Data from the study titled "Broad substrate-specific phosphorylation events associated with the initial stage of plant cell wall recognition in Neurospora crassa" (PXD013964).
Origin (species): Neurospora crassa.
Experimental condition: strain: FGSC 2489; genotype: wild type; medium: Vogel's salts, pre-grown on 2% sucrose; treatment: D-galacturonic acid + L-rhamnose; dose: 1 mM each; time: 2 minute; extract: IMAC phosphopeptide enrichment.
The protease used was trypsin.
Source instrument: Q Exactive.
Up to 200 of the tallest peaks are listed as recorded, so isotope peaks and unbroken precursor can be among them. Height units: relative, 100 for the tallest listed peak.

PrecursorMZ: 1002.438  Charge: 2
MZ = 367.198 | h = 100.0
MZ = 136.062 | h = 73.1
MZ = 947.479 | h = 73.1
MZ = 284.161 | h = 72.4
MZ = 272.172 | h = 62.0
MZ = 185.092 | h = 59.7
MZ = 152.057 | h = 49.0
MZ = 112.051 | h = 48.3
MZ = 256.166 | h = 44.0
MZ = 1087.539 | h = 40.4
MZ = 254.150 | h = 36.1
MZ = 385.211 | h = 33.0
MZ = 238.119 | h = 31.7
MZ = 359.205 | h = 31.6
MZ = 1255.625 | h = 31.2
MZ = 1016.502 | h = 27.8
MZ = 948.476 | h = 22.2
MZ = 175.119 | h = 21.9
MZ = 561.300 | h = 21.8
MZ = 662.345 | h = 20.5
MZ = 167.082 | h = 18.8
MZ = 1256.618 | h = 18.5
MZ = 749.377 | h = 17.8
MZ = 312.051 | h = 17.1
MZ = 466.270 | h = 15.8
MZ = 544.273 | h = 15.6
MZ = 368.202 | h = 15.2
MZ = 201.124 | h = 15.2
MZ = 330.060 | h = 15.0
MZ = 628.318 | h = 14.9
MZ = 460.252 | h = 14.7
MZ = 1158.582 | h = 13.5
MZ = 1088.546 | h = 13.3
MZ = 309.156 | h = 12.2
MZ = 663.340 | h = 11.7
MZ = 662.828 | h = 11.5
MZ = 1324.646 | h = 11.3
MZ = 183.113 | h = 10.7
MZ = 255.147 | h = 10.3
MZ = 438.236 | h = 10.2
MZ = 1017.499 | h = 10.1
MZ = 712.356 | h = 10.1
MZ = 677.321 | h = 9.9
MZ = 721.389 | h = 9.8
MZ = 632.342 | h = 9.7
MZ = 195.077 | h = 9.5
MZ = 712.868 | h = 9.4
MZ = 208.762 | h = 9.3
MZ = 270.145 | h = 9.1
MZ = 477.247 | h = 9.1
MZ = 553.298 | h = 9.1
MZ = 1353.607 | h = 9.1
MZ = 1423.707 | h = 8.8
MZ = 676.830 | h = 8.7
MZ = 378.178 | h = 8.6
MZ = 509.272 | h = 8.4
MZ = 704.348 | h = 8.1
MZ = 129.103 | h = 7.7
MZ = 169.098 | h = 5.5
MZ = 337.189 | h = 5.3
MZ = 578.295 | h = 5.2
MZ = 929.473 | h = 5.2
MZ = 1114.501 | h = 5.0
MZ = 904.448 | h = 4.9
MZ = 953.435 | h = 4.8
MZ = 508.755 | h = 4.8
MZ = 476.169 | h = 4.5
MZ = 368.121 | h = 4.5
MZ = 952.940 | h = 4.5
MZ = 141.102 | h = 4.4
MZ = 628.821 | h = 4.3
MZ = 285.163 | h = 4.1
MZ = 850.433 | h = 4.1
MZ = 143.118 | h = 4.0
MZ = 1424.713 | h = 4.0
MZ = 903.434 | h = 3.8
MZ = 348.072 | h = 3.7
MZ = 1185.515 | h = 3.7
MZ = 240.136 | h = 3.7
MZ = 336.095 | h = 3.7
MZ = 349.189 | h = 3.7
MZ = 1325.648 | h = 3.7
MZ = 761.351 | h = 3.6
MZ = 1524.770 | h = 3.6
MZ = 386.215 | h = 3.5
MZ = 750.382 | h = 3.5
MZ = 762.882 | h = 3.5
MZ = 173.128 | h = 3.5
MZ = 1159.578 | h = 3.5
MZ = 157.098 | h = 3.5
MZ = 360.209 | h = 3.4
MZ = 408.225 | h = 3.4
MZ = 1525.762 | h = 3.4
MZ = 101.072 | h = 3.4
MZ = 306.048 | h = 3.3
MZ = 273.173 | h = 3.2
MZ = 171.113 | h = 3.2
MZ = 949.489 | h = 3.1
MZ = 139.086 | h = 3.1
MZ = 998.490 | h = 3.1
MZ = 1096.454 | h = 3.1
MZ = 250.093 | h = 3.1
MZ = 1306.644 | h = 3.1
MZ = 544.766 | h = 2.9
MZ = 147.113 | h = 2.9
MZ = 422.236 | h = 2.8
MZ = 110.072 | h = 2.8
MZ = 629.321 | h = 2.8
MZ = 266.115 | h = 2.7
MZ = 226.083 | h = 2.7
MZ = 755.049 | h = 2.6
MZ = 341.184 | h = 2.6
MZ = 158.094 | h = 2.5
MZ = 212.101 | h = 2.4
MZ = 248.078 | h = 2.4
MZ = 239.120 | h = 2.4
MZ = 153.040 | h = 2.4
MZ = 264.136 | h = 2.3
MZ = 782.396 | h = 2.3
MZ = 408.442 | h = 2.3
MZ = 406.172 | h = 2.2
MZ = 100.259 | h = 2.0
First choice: [Acetyl]-AAVTVS[Phospho]PAAS[Phospho]PTSTTTSPR, almost certain, 99%
Formula: C77H132N22O36P2
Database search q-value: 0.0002
Protein match: Chitin synthase activator (NCU09322, V5IRJ9)
Measured neutral mass: 2002.861 Da
Order taken from the database: A1-A2, V5-S6, P7-A8, A9-S10
Annotation:
141.102	int PA-CO
143.118	int AV-CO
157.098	a2
158.094	y1-NH3
167.082	b2-H2O
169.098	int PA
171.113	int AV
173.128	int VT-CO
175.119	y1
183.113	int VT-H2O
185.092	b2
201.124	int VT
240.136	int PAA
255.147	y2-NH3
256.166	a3
272.172	y2
273.173	y2 isotope
284.161	b3
285.163	b3 isotope
336.095	int S[Phospho]PA
359.205	y3
360.209	y3 isotope
367.198	b4-H2O
368.121	int TVS[Phospho]
368.202	b4-H2O isotope
385.211	b4
386.215	b4 isotope
460.252	y4
466.270	b5-H2O
508.755	y10-H3PO4 2+
544.273	y5-NH3
553.298	b6-H3PO4
561.300	y5
628.318	y13-H3PO4 2+
628.821	y13-H3PO4 2+ isotope
629.321	y13-H3PO4 2+ 2nd isotope
662.345	y6
721.389	b8-H3PO4
749.377	y7
750.382	y7 isotope
761.351	y15-H3PO4 2+
850.433	y8
929.473	y9-H2O
947.479	y9
948.476	y9 isotope
1016.502	y10-H3PO4
1017.499	y10-H3PO4 isotope
1087.539	y11-H3PO4
1088.546	y11-H3PO4 isotope
1158.582	y12-H3PO4
1159.578	y12-H3PO4 isotope
1185.515	y11
1255.625	y13-H3PO4
1256.618	y13-H3PO4 isotope
1353.607	y13